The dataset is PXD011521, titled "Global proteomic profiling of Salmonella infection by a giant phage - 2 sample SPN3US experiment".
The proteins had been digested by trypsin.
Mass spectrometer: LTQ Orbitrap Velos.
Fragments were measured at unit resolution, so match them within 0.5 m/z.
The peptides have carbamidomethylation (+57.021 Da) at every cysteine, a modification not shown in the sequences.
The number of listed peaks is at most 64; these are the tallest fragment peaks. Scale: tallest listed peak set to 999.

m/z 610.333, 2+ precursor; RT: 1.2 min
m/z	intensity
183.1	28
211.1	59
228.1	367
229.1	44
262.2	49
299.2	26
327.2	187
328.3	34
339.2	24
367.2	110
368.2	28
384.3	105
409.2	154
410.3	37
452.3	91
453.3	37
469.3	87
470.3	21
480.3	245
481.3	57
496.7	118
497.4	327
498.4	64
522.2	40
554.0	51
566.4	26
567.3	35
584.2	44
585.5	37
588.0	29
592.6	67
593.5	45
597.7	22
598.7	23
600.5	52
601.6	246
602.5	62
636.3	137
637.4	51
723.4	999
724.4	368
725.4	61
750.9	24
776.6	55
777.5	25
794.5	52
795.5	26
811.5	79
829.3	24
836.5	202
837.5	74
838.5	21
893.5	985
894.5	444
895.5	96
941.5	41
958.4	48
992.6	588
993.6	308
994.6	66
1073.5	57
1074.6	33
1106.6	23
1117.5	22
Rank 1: LNVGISNIFDK
Certainty: 0.99
Formula: C55H90N14O17; Calculated mass: 1218.6608 Da; Matched intensity: 87%; Observed mass: 1218.651 Da
Fragment annotation:
mz,ion
211.1,b2-NH3
228.1,b2
262.2,y2
299.2,a3
327.2,b3
367.2,b4-NH3
368.2,b4-NH3+i
384.3,b4
409.2,y3
410.3,y3+i
469.3,a5
480.3,b5-NH3
481.3,b5-NH3+i
496.7,y9^2
497.4,b5
498.4,b5+i
522.2,y4
566.4,b6-H2O
567.3,b6-NH3
584.2,b6
601.6,precursor-H2O^2
636.3,y5
637.4,y5+i
723.4,y6
724.4,y6+i
794.5,b8-NH3
795.5,b8-NH3+i
811.5,b8
836.5,y7
837.5,y7+i
893.5,y8
894.5,y8+i
941.5,b9-NH3
958.4,b9
992.6,y9
993.6,y9+i
1073.5,b10
1074.6,b10+i
1106.6,y10